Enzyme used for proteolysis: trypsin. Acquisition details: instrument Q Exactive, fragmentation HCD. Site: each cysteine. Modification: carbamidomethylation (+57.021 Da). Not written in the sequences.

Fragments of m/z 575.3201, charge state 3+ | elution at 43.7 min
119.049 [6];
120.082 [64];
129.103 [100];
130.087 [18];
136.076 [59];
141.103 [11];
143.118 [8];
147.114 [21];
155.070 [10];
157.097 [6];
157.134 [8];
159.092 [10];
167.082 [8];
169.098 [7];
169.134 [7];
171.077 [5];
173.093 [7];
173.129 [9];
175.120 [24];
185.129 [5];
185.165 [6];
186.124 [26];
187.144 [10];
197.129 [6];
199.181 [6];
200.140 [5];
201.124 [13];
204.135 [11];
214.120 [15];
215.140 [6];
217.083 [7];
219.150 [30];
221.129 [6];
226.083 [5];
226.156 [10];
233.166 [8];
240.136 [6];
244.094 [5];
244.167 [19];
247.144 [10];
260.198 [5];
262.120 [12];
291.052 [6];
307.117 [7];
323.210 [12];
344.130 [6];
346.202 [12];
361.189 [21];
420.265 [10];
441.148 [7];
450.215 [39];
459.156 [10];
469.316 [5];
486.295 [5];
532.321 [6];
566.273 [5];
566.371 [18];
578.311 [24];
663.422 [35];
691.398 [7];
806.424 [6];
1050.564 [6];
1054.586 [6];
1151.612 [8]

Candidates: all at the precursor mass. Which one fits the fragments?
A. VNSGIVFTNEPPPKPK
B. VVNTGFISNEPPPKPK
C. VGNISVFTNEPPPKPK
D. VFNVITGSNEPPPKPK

D, which is VFNVITGSNEPPPKPK. b and y ions matched: 6 for A, 5 for B, 6 for C and 9 for D.

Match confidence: 99%
Annotated peaks: 147.114: y(1) | 244.167: y(2) | 469.316: y(4) | 566.371: y(5) | 663.422: y(6) | 1050.564: y(10) | 1151.612: y(11) | 247.144: b(2) | 361.189: b(3) | 129.103: y(1)-H2O | 130.087: y(1)-NH3 | 226.156: y(2)-H2O | 219.150: a(2) | 323.210: int(PPK) | 420.265: int(PPPK) | 120.082: immonium F